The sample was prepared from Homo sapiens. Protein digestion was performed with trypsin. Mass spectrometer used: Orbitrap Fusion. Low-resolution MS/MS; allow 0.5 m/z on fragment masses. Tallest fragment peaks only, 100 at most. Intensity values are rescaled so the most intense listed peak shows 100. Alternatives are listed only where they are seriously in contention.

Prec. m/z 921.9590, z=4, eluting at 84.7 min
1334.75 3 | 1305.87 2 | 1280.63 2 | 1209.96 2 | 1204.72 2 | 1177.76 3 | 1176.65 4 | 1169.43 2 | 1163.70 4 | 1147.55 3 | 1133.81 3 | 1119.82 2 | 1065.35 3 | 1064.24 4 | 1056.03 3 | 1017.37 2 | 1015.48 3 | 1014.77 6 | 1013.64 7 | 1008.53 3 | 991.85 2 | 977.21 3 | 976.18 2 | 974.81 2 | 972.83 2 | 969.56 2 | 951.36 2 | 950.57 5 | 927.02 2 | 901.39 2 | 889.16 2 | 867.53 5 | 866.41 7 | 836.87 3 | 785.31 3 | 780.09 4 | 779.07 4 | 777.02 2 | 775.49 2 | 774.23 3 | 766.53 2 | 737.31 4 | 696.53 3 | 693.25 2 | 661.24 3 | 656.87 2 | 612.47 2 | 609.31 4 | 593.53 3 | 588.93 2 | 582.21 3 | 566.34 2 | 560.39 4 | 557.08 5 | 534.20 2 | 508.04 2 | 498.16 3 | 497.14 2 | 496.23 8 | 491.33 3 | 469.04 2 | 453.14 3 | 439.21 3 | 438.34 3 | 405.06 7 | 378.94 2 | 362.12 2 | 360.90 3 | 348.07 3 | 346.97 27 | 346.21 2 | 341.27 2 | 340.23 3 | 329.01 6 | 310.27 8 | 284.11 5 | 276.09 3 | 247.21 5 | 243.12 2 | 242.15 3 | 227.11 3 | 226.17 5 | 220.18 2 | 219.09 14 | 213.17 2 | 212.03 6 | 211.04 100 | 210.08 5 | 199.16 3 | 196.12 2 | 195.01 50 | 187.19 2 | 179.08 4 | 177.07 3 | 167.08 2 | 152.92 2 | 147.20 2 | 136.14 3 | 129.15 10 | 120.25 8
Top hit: VFDEFKPLVEEPQNLIKQ[+0.9840]NC[+57.0215]ELFEQLGEYK [0.45] or VFDEFKPLVEEPQNLIKQN[+0.9840]C[+57.0215]ELFEQLGEYK [0.30] or VFDEFKPLVEEPQNLIKQNC[+57.0215]ELFEQ[+0.9840]LGEYK [0.05] or VFDEFKPLVEEPQN[+0.9840]LIKQNC[+57.0215]ELFEQLGEYK [0.05]
The doubt is over which residue is modified.
Protein match: Albumin (ALB, P02768)
Protein positions: 397-426
Taxon: Homo sapiens
Peaks accounted for for the leading candidate: 120.25 imm. F | 129.15 y1-H2O | 136.14 imm. Y | 147.20 y1 | 219.09 a2 | 247.21 b2 | 310.27 y2 | 491.33 b4 | 496.23 y4 | 497.14 y4 13C | 609.31 y5 | 737.31 y6 | 766.53 b6 | 866.41 y7 | 1204.72 b10